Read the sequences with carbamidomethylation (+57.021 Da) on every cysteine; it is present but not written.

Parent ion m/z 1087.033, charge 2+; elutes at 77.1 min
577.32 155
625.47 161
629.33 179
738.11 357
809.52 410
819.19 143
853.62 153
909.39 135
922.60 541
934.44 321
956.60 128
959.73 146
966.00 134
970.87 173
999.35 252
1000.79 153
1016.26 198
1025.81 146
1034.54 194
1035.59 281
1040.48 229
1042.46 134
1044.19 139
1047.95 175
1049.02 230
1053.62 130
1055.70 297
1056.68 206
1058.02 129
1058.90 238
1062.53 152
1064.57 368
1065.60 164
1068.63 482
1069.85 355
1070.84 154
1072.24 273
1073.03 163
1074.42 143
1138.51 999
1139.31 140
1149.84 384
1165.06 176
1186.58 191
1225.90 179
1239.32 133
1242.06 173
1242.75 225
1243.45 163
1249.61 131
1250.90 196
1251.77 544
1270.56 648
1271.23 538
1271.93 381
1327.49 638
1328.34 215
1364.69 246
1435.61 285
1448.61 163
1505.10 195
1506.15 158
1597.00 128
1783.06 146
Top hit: [Delta:H(2)C(2)]-ELQDIIAILGM[Oxidation]DELGEEDK - 85% or something unlisted - 15%
Calculated monoisotopic mass: 2172.0508 Da
Explained intensity: 27%
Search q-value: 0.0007
Taxon: Bacillus subtilis
Observed mass: 2172.051 Da
Order taken from the database: E1-I5, G10-M11, D12-L14, G15-E16, E17-K19
Peaks accounted for: 577.32: y5 | 934.44: y8 | 1138.51: y10 | 1251.77: y11 | 1364.69: y12 | 1435.61: y13 | 625.47: b5 | 809.52: b7 | 922.60: b8 | 1035.59: b9 | 1597.00: b14 | 1783.06: b16 | 1139.31: y10 13C

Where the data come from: The biological source of the sample is Bacillus subtilis subsp. subtilis str. 168. Experimental condition: strain: 168 trp+; material: cells (intracellular proteins); extract: Lys-C digest; method: LTQ Orbitrap Elite, CID. The fragments were produced by CID. Fragment tolerance: 0.5 m/z.